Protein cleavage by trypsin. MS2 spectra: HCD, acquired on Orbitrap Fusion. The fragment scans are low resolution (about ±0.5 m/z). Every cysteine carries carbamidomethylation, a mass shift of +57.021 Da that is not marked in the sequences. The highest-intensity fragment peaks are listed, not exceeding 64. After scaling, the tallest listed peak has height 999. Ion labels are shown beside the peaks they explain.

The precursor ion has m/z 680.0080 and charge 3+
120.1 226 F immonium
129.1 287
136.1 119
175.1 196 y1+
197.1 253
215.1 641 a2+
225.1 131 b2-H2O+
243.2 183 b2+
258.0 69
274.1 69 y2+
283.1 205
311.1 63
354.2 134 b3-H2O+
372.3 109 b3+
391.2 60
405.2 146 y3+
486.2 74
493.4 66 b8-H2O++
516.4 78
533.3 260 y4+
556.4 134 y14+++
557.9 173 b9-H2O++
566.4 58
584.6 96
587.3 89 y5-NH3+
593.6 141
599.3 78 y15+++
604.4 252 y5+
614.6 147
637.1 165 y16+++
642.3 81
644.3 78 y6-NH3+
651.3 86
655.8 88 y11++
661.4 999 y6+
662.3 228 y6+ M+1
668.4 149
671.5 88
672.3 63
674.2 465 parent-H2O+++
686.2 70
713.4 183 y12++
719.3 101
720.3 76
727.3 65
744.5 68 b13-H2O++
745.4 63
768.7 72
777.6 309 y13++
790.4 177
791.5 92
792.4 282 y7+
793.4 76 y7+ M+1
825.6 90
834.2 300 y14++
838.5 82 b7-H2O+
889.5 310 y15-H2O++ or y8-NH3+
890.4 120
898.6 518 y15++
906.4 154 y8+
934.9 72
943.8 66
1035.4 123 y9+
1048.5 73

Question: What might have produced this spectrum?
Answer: EIELKDKFENMGAQMVR
Confidence: near certain, 99%

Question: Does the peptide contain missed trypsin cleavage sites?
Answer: Yes, 2; the enzyme did not cut after K5 and K7.